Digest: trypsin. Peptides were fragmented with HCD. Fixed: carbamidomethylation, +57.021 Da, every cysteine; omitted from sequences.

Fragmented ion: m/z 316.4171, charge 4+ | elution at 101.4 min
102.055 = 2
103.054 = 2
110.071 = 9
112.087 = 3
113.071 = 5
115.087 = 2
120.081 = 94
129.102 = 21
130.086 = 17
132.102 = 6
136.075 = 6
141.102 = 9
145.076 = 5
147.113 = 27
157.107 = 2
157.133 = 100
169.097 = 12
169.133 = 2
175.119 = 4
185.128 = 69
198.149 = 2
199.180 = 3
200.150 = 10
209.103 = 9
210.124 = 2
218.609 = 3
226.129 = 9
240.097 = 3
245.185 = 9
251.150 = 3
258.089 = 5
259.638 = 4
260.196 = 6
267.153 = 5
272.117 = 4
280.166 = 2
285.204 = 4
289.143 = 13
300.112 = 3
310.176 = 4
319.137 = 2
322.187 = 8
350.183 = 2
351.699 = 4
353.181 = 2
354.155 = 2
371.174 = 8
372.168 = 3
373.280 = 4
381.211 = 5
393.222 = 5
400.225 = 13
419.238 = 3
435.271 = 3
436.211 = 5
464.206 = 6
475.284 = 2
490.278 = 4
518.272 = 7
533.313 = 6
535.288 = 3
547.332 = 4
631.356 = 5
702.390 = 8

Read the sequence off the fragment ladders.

In neutral form, the 4+ precursor at m/z 316.4171 has a mass of 1261.639 Da.

Take water plus a proton (19.018) as the start and read the y series from the C-terminus:
y1 147.113: +128.095 = K
y2 310.176: +163.063 = Y
y3 381.211: +71.035 = A
y4 518.272: +137.061 = H
y5 631.356: +113.084 = L/I
y6 702.390: +71.034 = A
Taking the last y ion from MH+ leaves 560.26 = an open gap

That gives (560.26 Da)ALHAYK; these steps do not settle the rest. Leu and Ile weigh the same, so both are written L.

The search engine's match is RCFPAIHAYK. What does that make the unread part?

560.26 Da is RC(cam)FP, whose residues add up to 560.253.
Total: 1261.639 Da calculated, 1261.639 Da from the precursor.

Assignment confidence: confident
Fragment annotation: immonium H = 110.071; immonium R-NH3 = 112.087; immonium F = 120.081; y1-H2O = 129.102; y1-NH3 = 130.086; immonium Y = 136.075; y1 = 147.113; y4(2+) = 259.638; y7(3+) = 267.153; a2 = 289.143; b2-NH3 = 300.112; y2 = 310.176; internal AIH = 322.187; y6(2+) = 351.699; internal HAY = 372.168; y3 = 381.211; internal AIHA = 393.222; y7(2+) = 400.225; internal PAIH = 419.238; a3 = 436.211; b3 = 464.206; internal PAIHA = 490.278; y4 = 518.272; y5 = 631.356; y6 = 702.390